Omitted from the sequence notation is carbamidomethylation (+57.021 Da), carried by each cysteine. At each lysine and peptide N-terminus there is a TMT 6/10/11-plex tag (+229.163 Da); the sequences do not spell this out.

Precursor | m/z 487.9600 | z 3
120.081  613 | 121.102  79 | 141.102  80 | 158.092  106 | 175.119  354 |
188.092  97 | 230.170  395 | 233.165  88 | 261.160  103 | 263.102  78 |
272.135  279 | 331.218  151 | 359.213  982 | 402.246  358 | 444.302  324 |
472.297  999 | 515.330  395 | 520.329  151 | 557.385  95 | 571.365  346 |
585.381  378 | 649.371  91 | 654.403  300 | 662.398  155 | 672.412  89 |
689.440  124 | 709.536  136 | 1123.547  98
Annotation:
175.119 → y1
402.246 → y3
515.330 → y4
662.398 → y5
359.213 → b1
472.297 → b2
585.381 → b3
672.412 → b4
158.092 → y1-NH3
272.135 → y2-NH3
654.403 → b4-H2O
331.218 → a1
444.302 → a2
557.385 → a3
233.165 → int. FL-CO
261.160 → int. FL
120.081 → immonium F
230.170 → whole tag
Proposed sequence: ELISQFLLNR
P(correct): 99%
Alternative assignments: nothing close
Bond coverage: 8 of 9 | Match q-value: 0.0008 | Protein: Alpha-1-antitrypsin 1-4 (Serpina1d, Q00897) | Residues: 288-297 | Residues whose order the peaks leave open: L8-N9

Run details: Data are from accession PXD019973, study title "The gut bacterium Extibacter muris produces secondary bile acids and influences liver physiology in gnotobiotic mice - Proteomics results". Sample: Mus musculus. The sample: material: liver. Enzyme used for proteolysis: trypsin. Mass spectrometer used: Q Exactive HF.